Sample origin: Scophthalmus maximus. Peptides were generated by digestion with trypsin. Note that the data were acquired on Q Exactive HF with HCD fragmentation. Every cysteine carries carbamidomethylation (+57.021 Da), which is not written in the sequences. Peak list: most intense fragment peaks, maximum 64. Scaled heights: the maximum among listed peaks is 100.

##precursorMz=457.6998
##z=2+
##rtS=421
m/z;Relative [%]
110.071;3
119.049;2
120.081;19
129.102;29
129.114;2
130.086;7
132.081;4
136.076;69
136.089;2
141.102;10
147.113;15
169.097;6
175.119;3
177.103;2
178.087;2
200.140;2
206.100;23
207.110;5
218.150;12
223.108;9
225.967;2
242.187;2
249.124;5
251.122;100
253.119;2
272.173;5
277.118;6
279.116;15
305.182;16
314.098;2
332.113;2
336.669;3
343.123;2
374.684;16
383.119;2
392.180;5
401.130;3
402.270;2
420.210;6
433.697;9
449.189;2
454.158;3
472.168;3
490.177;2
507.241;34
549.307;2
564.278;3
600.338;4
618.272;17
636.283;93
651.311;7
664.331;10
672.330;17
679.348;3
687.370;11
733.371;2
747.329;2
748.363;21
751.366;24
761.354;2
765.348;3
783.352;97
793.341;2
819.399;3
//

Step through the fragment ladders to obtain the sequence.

The precursor ion at m/z 457.6998 carries charge 2+, so its neutral mass is 913.385 Da.

Reading from the C-terminal end, the y series starts at water plus a proton (19.018):
y1 147.113: +128.095 = K
y2 218.150: +71.037 = A
y3 305.182: +87.032 = S
y4 420.210: +115.028 = D
y5 507.241: +87.031 = S
y6 636.283: +129.042 = E
y7 783.352: +147.069 = F
Final y -> MH+: 131.04 = M

The match is the peptide MFESDSAK. Its calculated mass is 913.385 Da.

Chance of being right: 99%
Annotation:
120.081	immonium F
129.102	y1-H2O
130.086	y1-NH3
147.113	y1
200.140	y2-H2O
218.150	y2
249.124	internal FE-CO
251.122	a2
277.118	internal FE
279.116	b2
305.182	y3
392.180	y7^2
420.210	y4
449.189	precursor-NH3^2
507.241	y5
618.272	y6-H2O
636.283	y6
765.348	y7-H2O
783.352	y7
Probable co-eluting peptide: YSDM(ox)ALAK/2 at m/z 457.72, with y4 402.270, y5 549.307, y6 664.331, y7 751.366